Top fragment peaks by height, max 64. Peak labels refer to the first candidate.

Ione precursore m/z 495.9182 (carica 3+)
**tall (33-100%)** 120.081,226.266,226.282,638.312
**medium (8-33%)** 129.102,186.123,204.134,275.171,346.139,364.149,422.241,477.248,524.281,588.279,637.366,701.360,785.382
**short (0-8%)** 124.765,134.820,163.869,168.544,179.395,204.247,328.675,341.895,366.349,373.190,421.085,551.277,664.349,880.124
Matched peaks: [(120.081, "Imm-F"), (638.312, "y6"), (588.279, "b5"), (701.360, "b6"), (785.382, "y7"), (204.134, "y2"), (275.171, "y3"), (422.241, "y4"), (637.366, "b6-CH4SO"), (364.149, "int. FSE"), (129.102, "y1-H2O"), (524.281, "b5-CH4SO"), (346.139, "int. FSE-H2O"), (186.123, "y2-H2O"), (551.277, "y5"), (373.190, "b3")]
Candidate peptides: {"KPM(ox)SQIFSEFAGK": "99%"}
PTMs: oxidation on M3 | Molecular formula: C67H104N16O20S | Calculated monoisotopic mass: 1484.7334 Da | Intensity explained: 66% | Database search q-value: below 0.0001 | Residues whose order the peaks leave open: K1-M3, S4-Q5, G12-K13

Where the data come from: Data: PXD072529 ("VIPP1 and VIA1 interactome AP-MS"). Organisms in this study: Synechocystis sp. PCC 6803 and Chlamydomonas reinhardtii. Sample details: extract: co-immunoprecipitation eluate, in-gel trypsin digest. The protease here was trypsin. Fragmentation method: HCD.